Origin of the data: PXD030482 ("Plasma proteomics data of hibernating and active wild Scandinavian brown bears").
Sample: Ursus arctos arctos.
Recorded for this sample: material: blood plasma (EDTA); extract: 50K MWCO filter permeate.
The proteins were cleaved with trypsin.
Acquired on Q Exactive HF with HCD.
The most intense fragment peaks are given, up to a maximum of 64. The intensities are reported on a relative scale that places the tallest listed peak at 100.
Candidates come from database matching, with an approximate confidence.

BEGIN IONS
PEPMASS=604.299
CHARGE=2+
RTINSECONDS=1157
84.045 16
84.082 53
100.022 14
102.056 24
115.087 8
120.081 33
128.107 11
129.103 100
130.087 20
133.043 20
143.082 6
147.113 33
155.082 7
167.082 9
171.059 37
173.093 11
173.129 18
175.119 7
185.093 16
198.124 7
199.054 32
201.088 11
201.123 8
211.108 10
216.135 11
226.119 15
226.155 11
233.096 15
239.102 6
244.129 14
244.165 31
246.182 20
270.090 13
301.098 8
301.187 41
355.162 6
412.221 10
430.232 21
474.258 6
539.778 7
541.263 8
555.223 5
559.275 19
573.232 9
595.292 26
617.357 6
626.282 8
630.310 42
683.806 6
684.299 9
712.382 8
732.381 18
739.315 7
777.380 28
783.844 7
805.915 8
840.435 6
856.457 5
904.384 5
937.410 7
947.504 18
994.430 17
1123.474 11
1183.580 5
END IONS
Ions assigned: 84.05 -> Imm-E-H2O; 84.08 -> Imm-K-NH3; 102.06 -> a1; 129.10 -> y1-H2O; 130.09 -> y1-NH3; 147.11 -> y1; 233.10 -> a2; 246.18 -> y2; 474.26 -> y8^2; 539.78 -> y9^2; 573.23 -> b5-H2O; 595.29 -> p-H2O^2; 617.36 -> y5; 732.38 -> y6; 947.50 -> y8
Peptide call: EMSKDLEEVK
Estimated confidence: high
Modifications: none; Molecular formula: C50H86N12O20S; Monoisotopic mass: 1206.5802 Da; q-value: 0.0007; Order taken from the database: S3-K4, L6-E8